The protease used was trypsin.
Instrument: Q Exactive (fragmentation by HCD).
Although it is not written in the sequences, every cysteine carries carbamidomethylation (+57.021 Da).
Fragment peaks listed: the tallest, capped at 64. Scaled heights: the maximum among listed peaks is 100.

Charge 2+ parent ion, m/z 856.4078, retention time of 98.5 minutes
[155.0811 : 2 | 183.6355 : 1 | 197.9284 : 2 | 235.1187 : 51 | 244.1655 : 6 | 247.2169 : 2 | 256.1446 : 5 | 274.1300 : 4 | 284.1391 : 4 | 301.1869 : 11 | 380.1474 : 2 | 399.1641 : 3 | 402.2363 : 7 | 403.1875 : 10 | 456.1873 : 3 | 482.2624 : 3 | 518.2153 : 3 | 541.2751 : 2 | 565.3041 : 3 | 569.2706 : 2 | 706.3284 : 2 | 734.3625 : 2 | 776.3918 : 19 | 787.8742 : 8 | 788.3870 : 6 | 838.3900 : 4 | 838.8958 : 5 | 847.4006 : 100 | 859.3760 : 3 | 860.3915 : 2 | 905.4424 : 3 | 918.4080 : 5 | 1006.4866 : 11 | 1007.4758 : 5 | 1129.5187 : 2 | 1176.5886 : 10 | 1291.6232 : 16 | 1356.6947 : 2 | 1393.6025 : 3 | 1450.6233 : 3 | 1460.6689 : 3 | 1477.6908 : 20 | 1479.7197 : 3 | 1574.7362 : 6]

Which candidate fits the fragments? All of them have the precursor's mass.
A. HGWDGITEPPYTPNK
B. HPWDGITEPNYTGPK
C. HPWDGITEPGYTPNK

(B)
b and y ions that find a matching peak: 2 for A, 14 for B and 10 for C.

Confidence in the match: 0.99
Fragment matches: 155.08 (internal GP), 235.12 (b2), 244.17 (y2), 256.14 (internal PW-CO), 284.14 (internal PW), 301.19 (y3), 399.16 (internal PWD), 402.24 (y4), 403.19 (b3-H2O), 456.19 (internal PWDG), 518.22 (b4-H2O), 565.30 (y5), 569.27 (internal PWDGI), 706.33 (b6), 776.39 (y7), 787.87 (y14++), 847.40 (precursor-H2O++), 905.44 (y8), 918.41 (b8-H2O), 1006.49 (y9), 1129.52 (b10-H2O), 1176.59 (y11), 1291.62 (y12), 1393.60 (b12-H2O), 1450.62 (b13-H2O), 1460.67 (y13-NH3), 1477.69 (y13), 1574.74 (y14)